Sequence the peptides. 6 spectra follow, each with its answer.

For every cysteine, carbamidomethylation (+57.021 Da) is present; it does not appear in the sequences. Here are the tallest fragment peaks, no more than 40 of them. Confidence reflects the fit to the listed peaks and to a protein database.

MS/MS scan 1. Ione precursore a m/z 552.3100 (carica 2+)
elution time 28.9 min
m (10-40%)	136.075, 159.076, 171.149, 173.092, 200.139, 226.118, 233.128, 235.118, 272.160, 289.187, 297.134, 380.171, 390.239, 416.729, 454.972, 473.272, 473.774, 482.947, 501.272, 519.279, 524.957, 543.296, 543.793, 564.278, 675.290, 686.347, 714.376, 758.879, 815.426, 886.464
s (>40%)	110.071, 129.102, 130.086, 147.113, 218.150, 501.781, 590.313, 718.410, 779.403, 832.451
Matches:
#1 TGLNKAETAAK - 0.90
Mods: none
Formula: C46H82N14O17
Theoretical neutral mass: 1102.5982 Da
Precursor error: +6.5 ppm
Explained intensity: 63%
Order not shown by the fragments: none
Annotation:
147.113: y1
218.150: y2
289.187: y3
390.239: y4
519.279: y5
590.313: y6
718.410: y7
832.451: y8
416.729: y8²⁺
473.272: y9²⁺
501.781: y10²⁺
159.076: b2
272.160: b3
714.376: b7
815.426: b8
886.464: b9
129.102: y1-H2O
130.086: y1-NH3
200.139: y2-H2O
501.272: y5-H2O
543.296: prec-H2O²⁺
543.793: prec-NH3²⁺
173.092: int TA
473.774: y9²⁺ iso1

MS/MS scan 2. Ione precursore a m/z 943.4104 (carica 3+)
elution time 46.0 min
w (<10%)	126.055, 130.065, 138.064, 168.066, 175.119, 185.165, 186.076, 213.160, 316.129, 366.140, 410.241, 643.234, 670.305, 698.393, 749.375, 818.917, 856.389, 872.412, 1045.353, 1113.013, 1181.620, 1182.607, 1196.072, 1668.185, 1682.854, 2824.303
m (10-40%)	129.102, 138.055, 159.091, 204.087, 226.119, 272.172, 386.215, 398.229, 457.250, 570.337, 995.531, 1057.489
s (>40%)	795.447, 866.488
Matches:
#1 AEKPEDWDEDMDGEWEAPQIANPR - 0.99
Mods: none
Formula: C121H174N32O45S
Theoretical neutral mass: 2827.2032 Da
Precursor error: +2.2 ppm
Explained intensity: 71%
Order not shown by the fragments: A1-D6, D8-E14
Annotation:
175.119: y1
272.172: y2
386.215: y3
457.250: y4
570.337: y5
698.393: y6
795.447: y7
398.229: y7²⁺
866.488: y8
995.531: y9
1181.620: y10
670.305: b6
856.389: b7
226.119: int PQ
316.129: int EW
410.241: int APQI
643.234: int PEDWD
159.091: Imm-W

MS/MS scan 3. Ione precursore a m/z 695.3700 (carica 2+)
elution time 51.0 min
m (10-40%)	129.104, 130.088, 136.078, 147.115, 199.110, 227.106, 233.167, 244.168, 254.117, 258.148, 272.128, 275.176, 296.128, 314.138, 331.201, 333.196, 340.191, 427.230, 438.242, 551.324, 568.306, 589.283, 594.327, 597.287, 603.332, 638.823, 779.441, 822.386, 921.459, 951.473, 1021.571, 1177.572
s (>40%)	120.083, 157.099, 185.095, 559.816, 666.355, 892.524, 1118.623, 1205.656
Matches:
#1 SPSPELIDLYQK - 0.99
Mods: none
Formula: C63H100N14O21
Theoretical neutral mass: 1388.7187 Da
Precursor error: +4.8 ppm
Explained intensity: 79%
Order not shown by the fragments: S1-P2
Annotation:
147.115: y1
275.176: y2
438.242: y3
551.324: y4
666.355: y5
779.441: y6
892.524: y7
1021.571: y8
1118.623: y9
559.816: y9²⁺
1205.656: y10
603.332: y10²⁺
185.095: b2
272.128: b3
129.104: y1-H2O
130.088: y1-NH3
258.148: y2-NH3
594.327: y10-H2O²⁺
254.117: b3-H2O
157.099: a2
199.110: int PE-CO
227.106: int PE
296.128: int SPE-H2O
314.138: int SPE
340.191: int PEL
568.306: int PELID
136.078: Imm-Y

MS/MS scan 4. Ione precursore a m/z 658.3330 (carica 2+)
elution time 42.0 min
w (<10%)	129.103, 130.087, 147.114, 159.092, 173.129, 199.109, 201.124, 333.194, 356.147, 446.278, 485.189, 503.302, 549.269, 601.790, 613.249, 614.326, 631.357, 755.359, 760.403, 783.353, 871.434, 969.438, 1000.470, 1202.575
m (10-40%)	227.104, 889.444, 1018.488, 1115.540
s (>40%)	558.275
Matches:
#1 LSPEEEQGLWK - 0.99
Mods: none
Formula: C59H90N14O20
Theoretical neutral mass: 1314.6456 Da
Precursor error: +4.5 ppm
Explained intensity: 97%
Order not shown by the fragments: none
Annotation:
147.114: y1
333.194: y2
446.278: y3
503.302: y4
631.357: y5
760.403: y6
889.444: y7
1018.488: y8
1115.540: y9
558.275: y9²⁺
1202.575: y10
601.790: y10²⁺
201.124: b2
129.103: y1-H2O
130.087: y1-NH3
614.326: y5-NH3
871.434: y7-H2O
1000.470: y8-H2O
549.269: y9-H2O²⁺
173.129: a2
199.109: int PE-CO
227.104: int PE
356.147: int PEE
485.189: int PEEE
613.249: int PEEEQ
159.092: Imm-W

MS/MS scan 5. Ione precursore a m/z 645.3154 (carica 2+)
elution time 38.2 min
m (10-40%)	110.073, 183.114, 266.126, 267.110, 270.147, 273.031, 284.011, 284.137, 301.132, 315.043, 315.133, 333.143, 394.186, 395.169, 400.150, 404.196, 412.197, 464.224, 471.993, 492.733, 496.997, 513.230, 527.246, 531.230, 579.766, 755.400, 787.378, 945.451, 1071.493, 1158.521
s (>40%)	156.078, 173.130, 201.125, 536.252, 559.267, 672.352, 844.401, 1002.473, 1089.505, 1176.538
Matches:
#1 ISSGTGDIFQQH - 0.99
Mods: none
Formula: C55H84N16O20
Theoretical neutral mass: 1288.6048 Da
Precursor error: +8.9 ppm
Explained intensity: 84%
Order not shown by the fragments: none
Annotation:
156.078: y1
284.137: y2
412.197: y3
559.267: y4
672.352: y5
787.378: y6
844.401: y7
945.451: y8
1002.473: y9
1089.505: y10
1176.538: y11
201.125: b2
266.126: y2-H2O
267.110: y2-NH3
394.186: y3-H2O
395.169: y3-NH3
464.224: y8-H2O²⁺
492.733: y9-H2O²⁺
1071.493: y10-H2O
536.252: y10-H2O²⁺
1158.521: y11-H2O
579.766: y11-H2O²⁺
183.114: b2-H2O
270.147: b3-H2O
173.130: a2
333.143: int SSGT
404.196: int FQQ
110.073: Imm-H

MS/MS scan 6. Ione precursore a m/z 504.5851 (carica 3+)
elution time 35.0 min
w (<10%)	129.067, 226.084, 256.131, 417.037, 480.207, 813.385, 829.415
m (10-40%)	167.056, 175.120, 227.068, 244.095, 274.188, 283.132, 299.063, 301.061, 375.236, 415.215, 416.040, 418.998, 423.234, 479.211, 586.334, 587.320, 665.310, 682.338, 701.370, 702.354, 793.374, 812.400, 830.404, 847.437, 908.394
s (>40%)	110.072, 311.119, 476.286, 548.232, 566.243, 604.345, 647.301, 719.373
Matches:
#1 (ac)-MHPASVQDQTTVR - 0.99
Mods: acetylation on the N-terminus
Formula: C62H102N20O22S
Theoretical neutral mass: 1510.7198 Da
Precursor error: +9.0 ppm
Explained intensity: 83%
Order not shown by the fragments: M1-H2, P3-A4
Annotation:
175.120: y1
274.188: y2
375.236: y3
476.286: y4
604.345: y5
719.373: y6
847.437: y7
311.119: b2
479.211: b4
566.243: b5
665.310: b6
793.374: b7
908.394: b8
586.334: y5-H2O
587.320: y5-NH3
701.370: y6-H2O
702.354: y6-NH3
829.415: y7-H2O
830.404: y7-NH3
415.215: y7-H2O²⁺
548.232: b5-H2O
647.301: b6-H2O
244.095: int QD
256.131: int PAS
110.072: Imm-H

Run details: Sample species: Homo sapiens. These are HCD spectra.